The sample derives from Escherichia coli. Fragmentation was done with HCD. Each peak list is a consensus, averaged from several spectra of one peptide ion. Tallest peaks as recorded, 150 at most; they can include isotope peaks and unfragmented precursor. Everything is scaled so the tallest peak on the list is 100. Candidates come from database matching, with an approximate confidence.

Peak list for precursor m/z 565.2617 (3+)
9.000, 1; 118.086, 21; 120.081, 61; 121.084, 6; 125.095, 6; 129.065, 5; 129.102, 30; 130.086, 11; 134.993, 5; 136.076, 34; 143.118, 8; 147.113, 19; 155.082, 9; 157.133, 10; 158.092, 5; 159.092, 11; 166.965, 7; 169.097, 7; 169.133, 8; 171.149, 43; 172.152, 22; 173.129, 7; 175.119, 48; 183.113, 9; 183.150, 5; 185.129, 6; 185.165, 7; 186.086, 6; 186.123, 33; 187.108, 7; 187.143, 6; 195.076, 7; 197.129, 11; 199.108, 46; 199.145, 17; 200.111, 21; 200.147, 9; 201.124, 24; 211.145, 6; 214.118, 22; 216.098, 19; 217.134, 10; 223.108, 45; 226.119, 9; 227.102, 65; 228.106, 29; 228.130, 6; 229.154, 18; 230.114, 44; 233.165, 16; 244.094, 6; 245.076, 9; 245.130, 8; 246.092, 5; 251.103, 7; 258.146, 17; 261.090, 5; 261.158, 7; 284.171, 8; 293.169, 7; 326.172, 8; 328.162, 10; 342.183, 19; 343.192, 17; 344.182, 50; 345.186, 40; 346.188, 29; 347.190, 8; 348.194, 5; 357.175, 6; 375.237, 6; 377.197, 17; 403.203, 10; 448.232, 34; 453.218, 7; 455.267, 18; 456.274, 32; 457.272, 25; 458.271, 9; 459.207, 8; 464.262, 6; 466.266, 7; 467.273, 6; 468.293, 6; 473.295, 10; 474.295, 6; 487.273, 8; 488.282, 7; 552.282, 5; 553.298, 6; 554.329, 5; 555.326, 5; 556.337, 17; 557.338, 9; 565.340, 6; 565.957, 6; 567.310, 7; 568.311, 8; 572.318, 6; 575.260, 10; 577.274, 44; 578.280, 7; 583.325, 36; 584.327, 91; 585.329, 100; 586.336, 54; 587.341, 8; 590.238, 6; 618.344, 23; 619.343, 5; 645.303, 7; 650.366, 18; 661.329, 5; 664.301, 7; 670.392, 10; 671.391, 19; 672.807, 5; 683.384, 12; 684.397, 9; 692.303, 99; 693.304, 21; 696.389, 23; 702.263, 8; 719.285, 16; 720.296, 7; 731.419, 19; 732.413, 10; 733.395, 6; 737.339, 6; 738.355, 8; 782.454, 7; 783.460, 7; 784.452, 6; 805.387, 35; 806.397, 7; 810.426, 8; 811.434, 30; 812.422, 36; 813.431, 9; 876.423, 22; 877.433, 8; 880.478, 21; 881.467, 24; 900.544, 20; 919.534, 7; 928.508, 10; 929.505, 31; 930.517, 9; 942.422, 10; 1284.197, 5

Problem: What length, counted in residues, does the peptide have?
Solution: The peptide has 15 residues.

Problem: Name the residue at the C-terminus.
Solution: Arginine, symbol R.

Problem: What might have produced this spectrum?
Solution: NVNMMEVAIDEACVR (confident, 99%)

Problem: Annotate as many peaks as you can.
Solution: y_1 175.119, y_3 377.197, y_4 448.232, y_5 577.274, y_6 692.303, y_7 805.387, y_8 876.423, b_2 214.118, b_3 328.162, b_4 459.207, b_5 590.238, b_6 719.285, y_1-NH3 158.092, b_6-NH3 702.263, a_2 186.123, y_5 isotope 578.280, y_6 isotope 693.304, b_6 isotope 720.296, y_7 isotope 806.397, y_8 isotope 877.433

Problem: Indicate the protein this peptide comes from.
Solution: Phosphate-specific transport system accessory protein PhoU (phoU, P0A9K7), residues 60 to 74.

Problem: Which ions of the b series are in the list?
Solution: b2, b3, b4, b5 and b6.